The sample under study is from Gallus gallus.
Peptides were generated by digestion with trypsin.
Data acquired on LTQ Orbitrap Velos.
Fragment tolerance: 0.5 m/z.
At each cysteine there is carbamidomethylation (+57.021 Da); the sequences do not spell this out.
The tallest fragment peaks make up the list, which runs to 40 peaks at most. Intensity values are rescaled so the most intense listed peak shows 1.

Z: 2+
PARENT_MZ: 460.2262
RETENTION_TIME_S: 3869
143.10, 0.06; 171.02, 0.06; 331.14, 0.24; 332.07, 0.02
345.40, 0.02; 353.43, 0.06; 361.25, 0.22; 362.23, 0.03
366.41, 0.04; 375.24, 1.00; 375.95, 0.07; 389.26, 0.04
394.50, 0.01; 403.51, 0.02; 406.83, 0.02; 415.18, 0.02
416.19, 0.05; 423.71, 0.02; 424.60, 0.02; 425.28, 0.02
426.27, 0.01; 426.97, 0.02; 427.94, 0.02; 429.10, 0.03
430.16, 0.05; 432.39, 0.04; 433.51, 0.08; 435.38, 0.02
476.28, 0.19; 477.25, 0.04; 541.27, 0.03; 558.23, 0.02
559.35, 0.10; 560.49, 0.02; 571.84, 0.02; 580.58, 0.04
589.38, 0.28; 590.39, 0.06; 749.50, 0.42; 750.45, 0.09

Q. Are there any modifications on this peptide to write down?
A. The answer is no.

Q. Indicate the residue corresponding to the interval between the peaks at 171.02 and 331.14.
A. The match is cysteine (C) with carbamidomethylation: gap 160.12, residue mass 160.03.

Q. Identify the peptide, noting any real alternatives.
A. GICIDWR
How sure: 98%

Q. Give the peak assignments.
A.
y2 361.25
y3 476.28
y4 589.38
y5 749.50
y5 2+ 375.24
b2 171.02
b3 331.14
b5 559.35
b5-H2O 541.27
a2 143.10
a4 416.19
y2 M+1 362.23
y3 M+1 477.25
b5 M+1 560.49
y4 M+1 590.39
y5 M+1 750.45

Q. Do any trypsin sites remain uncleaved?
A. None present.